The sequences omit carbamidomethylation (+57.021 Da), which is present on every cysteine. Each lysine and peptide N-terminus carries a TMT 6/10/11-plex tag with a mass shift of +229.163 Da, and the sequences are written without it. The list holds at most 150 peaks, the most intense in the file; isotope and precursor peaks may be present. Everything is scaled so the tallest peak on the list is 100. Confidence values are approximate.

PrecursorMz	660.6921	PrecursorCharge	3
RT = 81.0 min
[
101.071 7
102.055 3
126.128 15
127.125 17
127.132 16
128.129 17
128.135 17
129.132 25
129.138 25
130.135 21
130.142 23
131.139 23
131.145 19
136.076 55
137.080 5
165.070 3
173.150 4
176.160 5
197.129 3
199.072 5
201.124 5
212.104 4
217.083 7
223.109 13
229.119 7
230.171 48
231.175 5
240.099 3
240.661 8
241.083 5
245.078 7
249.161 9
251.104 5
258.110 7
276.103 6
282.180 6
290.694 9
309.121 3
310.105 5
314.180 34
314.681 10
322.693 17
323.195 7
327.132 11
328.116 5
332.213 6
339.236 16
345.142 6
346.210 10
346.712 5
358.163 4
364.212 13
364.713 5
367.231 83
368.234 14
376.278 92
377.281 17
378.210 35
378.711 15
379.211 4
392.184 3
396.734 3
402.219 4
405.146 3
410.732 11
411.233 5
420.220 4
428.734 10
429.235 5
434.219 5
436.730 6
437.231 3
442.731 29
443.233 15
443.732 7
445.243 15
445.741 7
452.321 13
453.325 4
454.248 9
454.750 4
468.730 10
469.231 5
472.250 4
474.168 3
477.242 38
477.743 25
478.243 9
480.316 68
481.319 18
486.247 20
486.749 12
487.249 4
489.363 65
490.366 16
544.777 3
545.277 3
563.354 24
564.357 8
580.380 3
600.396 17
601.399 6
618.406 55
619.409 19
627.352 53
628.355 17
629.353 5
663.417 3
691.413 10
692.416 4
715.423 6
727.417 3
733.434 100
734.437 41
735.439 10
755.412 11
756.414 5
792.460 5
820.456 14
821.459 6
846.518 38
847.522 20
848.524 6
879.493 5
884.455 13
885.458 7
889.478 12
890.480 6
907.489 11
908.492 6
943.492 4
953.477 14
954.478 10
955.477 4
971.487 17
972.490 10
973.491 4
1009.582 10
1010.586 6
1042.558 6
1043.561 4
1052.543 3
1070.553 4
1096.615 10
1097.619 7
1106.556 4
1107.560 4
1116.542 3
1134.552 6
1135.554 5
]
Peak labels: 733.434: y4, 376.278: y1, 367.231: b1, 480.316: b2, 489.363: y2, 618.406: y3, 136.076: immonium Y, 627.352: b3, 230.171: whole tag, 734.437: y4 M+1, 477.242: b6-H2O²⁺, 846.518: y5, 378.210: b4²⁺, 314.180: b3²⁺, 442.731: b5²⁺, 129.132: tag reporter, 129.138: tag reporter, 477.743: b6-H2O²⁺ M+1, 563.354: b3-CH4SO, 130.142: tag reporter, 131.139: tag reporter, 130.135: tag reporter, 847.522: y5 M+1, 486.247: b6²⁺, 619.409: y3 M+1, 131.145: tag reporter, 481.319: b2 M+1, 628.355: b3 M+1, 128.135: tag reporter, 128.129: tag reporter, 600.396: y3-H2O, 127.125: tag reporter, 377.281: y1 M+1, 971.487: b6, 127.132: tag reporter, 490.366: y2 M+1, 339.236: a1, 443.233: b5²⁺ M+1, 378.711: b4²⁺ M+1, 126.128: tag reporter, 953.477: b6-H2O, 820.456: b5-CH4SO, 368.234: b1 M+1, 452.321: a2, 884.455: b5, 223.109: int SY-CO, 486.749: b6²⁺ M+1, 907.489: b6-CH4SO, 327.132: int QES-H2O, 755.412: b4, 1096.615: y7, 972.490: b6 M+1, 954.478: b6-H2O M+1, 1009.582: y6, 314.681: b3²⁺ M+1, 691.413: b4-CH4SO, 735.439: y4 M+2, 478.243: b6-H2O²⁺ M+2, 240.661: b2²⁺, 564.357: b3-CH4SO M+1, 101.071: immonium Q, 245.078: int DE, 229.119: int LD, 258.110: int QE, 217.083: int ES, 1097.619: y7 M+1, 443.732: b5²⁺ M+2, 885.458: b5 M+1, 345.142: int QES, 276.103: int M(ox)Q, 1010.586: y6 M+1, 908.492: b6-CH4SO M+1, 848.524: y5 M+2, 715.423: y4-H2O, 821.459: b5-CH4SO M+1, 601.399: y3-H2O M+1, 1134.552: b7, 756.414: b4 M+1, 629.353: b3 M+2, 137.080: immonium Y M+1, 199.072: int ES-H2O, 251.104: int SY, 434.219: b5-NH3²⁺, 201.124: int LD-CO, 231.175: whole tag M+1, 1135.554: b7 M+1, 692.416: b4-CH4SO M+1, 1106.556: a7, 358.163: int LDE, 1070.553: b7-CH4SO, 379.211: b4²⁺ M+2, 973.491: b6 M+2, 943.492: a6, 955.477: b6-H2O M+2, 487.249: b6²⁺ M+2, 1107.560: a7 M+1, 453.325: a2 M+1, 102.055: immonium E, 1116.542: b7-H2O, 392.184: int YLD, 405.146: int M(ox)QE, 240.099: int QE-H2O, 727.417: a4
Sequence: HIM(ox)QESYLDELK (0.99)
Modifications: oxidation on M3 | Elemental formula: C82[13C]8H144N18[15N]2O27S | Backbone bonds with an ion: 11 of 11 | Protein: IstB domain protein ATP-binding protein (Dhaf_2785, B8FX90) | Location: 6-17 | Taxon: Desulfitobacterium hafniense | Measured neutral mass: 1979.054 Da | Order not fixed by the main ion series: none

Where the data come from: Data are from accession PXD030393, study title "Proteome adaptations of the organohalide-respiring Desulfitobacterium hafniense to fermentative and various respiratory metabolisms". The specimen is from Desulfitobacterium hafniense DCB-2. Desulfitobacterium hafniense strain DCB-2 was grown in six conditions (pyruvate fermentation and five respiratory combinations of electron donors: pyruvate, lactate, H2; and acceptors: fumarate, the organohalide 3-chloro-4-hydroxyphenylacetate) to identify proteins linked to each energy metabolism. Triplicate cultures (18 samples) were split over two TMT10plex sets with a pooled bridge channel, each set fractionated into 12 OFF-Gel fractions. Sample conditions: strain: DCB-2; material: cells; extract: OFF-Gel peptide fraction; fraction: 03. Protease: trypsin. Tandem mass spectra were obtained on Orbitrap Fusion Lumos by means of HCD fragmentation.